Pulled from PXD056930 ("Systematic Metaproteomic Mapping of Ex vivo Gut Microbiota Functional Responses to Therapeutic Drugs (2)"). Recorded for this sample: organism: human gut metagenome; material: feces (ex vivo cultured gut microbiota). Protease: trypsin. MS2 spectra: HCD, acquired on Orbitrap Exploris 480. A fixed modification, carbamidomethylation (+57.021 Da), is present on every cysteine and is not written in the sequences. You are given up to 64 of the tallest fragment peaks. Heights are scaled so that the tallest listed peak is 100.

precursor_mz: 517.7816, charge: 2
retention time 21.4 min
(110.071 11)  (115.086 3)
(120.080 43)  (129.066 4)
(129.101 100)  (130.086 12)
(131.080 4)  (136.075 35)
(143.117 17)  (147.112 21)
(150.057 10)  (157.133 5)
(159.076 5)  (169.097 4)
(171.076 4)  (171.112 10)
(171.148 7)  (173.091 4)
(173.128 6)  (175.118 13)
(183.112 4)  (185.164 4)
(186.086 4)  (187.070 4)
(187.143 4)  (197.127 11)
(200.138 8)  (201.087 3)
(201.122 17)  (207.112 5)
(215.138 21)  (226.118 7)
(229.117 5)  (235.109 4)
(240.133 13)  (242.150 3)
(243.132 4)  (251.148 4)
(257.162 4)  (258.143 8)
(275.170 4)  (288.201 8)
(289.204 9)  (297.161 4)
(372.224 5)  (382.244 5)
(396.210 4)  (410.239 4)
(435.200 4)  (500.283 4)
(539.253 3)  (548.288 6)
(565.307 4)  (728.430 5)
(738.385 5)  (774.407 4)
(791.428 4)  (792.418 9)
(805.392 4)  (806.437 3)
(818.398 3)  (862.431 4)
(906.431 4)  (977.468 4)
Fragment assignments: {"147.112": "y1 +K", "275.170": "y2 +Q", "792.418": "y7", "243.132": "b2 +EI", "129.101": "y1-H2O", "130.086": "y1-NH3", "257.162": "y2-H2O", "258.143": "y2-NH3", "728.430": "y7-CH4SO", "774.407": "y7-H2O", "215.138": "a2"}
Call: EISAM[Oxidation]VLQK
Estimated confidence: very low
Close rivals: none close
Observed mass: 1033.549 Da